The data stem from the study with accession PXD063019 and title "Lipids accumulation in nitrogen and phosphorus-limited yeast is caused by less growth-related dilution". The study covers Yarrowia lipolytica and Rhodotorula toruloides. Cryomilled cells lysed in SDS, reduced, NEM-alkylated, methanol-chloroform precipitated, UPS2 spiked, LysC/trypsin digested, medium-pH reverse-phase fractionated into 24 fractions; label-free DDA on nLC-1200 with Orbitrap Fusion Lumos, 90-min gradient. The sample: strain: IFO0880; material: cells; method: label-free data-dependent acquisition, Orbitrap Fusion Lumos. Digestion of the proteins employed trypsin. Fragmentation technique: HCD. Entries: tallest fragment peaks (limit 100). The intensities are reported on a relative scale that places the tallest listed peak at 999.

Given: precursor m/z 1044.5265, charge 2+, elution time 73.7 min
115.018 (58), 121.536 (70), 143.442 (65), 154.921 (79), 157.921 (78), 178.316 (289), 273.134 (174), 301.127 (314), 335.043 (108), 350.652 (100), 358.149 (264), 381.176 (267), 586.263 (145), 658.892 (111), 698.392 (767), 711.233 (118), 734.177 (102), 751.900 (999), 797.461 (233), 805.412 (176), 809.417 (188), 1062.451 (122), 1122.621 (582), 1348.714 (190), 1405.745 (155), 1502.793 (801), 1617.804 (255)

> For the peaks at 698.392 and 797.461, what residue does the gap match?
The gap is 99.069, which matches valine (V), residue mass 99.068.

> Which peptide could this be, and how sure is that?
NWGIDPGPEPEVVPLQQGR (confidence 99%)

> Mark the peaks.
273.13 (a2); 301.13 (b2); 358.15 (b3); 381.18 (internal-PGPE); 586.26 (b5); 698.39 (y6); 751.90 (y14²⁺); 797.46 (y7); 809.42 (y15²⁺); 1122.62 (y10); 1348.71 (y12); 1405.75 (y13); 1502.79 (y14); 1617.80 (y15)

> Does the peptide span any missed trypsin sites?
Zero missed sites.

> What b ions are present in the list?
b2, b3 and b5.